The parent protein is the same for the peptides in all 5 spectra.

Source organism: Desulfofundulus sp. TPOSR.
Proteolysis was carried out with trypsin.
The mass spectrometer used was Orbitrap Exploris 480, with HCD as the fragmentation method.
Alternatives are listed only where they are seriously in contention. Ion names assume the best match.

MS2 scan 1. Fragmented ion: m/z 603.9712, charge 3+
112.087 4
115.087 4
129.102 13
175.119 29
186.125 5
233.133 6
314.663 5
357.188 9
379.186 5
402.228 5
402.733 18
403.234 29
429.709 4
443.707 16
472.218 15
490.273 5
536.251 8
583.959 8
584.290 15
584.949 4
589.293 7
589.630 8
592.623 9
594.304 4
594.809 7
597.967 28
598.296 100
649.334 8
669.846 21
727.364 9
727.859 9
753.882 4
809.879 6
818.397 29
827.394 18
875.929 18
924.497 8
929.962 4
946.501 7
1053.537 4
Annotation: 175.119 y1 | 536.251 y4 | 649.334 y5 | 924.497 y7 | 1053.537 y8 | 669.846 y10(2+) | 727.364 y11(2+) | 827.394 y13(2+) | 357.188 b3 | 472.218 b4 | 314.663 b5(2+) | 379.186 b6(2+) | 443.707 b7(2+) | 753.882 b12(2+) | 818.397 b13(2+) | 809.879 b13-NH3(2+) | 597.967 prec-H2O(3+) | 598.296 prec-NH3(3+) | 112.087 Imm-R-NH3 | 727.859 y11(2+) isotope
Call: RAEDREEFKLTMER - firm, 99%

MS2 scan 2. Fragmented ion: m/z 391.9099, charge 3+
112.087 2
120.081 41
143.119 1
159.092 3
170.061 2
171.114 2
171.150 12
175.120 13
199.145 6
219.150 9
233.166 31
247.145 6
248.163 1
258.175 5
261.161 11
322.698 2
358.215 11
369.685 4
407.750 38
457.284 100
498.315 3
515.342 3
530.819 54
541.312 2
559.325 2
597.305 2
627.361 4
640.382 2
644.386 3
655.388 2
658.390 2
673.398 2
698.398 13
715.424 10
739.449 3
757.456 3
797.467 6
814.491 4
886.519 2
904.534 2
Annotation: 175.120 y1 | 515.342 y4 | 258.175 y4(2+) | 644.386 y5 | 322.698 y5(2+) | 715.424 y6 | 358.215 y6(2+) | 814.491 y7 | 407.750 y7(2+) | 457.284 y8(2+) | 530.819 y9(2+) | 261.161 b2 | 498.315 y4-NH3 | 627.361 y5-NH3 | 698.398 y6-NH3 | 797.467 y7-NH3 | 233.166 a2 | 143.119 internal VA-CO | 171.114 internal VA | 171.150 internal VV-CO | 199.145 internal VV | 219.150 internal FV-CO | 247.145 internal FV | 112.087 Imm-R-NH3 | 120.081 Imm-F
Call: LFVVAEALRR - firm, 99%

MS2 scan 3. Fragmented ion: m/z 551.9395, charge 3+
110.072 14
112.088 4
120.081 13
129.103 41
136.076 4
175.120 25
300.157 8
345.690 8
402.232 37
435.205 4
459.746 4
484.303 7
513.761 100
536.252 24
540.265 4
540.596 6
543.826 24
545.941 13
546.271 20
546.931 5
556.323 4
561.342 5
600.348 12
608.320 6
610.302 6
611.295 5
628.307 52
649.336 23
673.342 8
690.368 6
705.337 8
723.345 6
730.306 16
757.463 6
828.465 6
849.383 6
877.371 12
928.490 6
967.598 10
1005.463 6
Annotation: 175.120 y1 | 435.205 y3 | 536.252 y4 | 649.336 y5 | 730.306 b6 | 877.371 b7 | 1005.463 b8 | 610.302 b10(2+) | 112.088 Imm-R-NH3 | 120.081 Imm-F
Call: AEDREEFKLTMER - firm, 99%

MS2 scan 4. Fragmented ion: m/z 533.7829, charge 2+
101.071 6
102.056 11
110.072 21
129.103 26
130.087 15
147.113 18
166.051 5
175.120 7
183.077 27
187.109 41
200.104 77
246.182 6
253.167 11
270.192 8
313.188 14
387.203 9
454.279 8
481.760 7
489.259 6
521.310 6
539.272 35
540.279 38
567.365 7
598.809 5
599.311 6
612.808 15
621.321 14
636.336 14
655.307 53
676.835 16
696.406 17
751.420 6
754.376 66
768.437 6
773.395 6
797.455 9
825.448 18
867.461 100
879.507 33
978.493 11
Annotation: 175.120 y1 | 540.279 y4 | 655.307 y5 | 754.376 y6 | 867.461 y7 | 200.104 b2 | 313.188 b3 | 978.493 y8-NH3 | 489.259 y8-H2O(2+) | 183.077 b2-NH3 | 101.071 Imm-Q
Call: AQLVDYTTR - firm, 99%
Probable co-eluting peptide: LRPSIEEHDFQVK, charge 3, m/z 533.28; its peaks: 147.113 y1 | 246.182 y2 | 270.192 b2 | 454.279 b4 | 521.310 y4 | 567.365 b5 | 636.336 y5 | 696.406 b6 | 773.395 y6 | 825.448 b7

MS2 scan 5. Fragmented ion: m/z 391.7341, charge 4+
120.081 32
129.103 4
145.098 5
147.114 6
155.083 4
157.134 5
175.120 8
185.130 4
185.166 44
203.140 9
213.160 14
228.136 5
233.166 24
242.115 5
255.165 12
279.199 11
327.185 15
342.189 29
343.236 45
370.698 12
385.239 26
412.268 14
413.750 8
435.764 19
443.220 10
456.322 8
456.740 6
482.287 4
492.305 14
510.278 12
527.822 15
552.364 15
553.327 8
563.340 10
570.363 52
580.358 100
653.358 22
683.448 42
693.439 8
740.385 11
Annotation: 175.120 y1 | 279.199 y4(2+) | 385.239 y6(2+) | 435.764 y7(2+) | 492.305 y8(2+) | 527.822 y9(2+) | 563.340 y10(2+) | 342.189 b3 | 510.278 b5 | 482.287 a5
Call: RQGPAALTPDLLRR - firm, 99%

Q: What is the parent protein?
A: Carbamoyl phosphate synthase large chain (carB, A0A1M6BTE4, Desulfofundulus thermosubterraneus).

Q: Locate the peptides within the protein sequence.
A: RAEDREEFKLTMER (123-136), AEDREEFKLTMER (124-136), LFVVAEALRR (430-439), RQGPAALTPDLLRR (472-485), AQLVDYTTR (799-807).

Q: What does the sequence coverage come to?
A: The sequence coverage is 47 of 1071 residues, equal to 4%.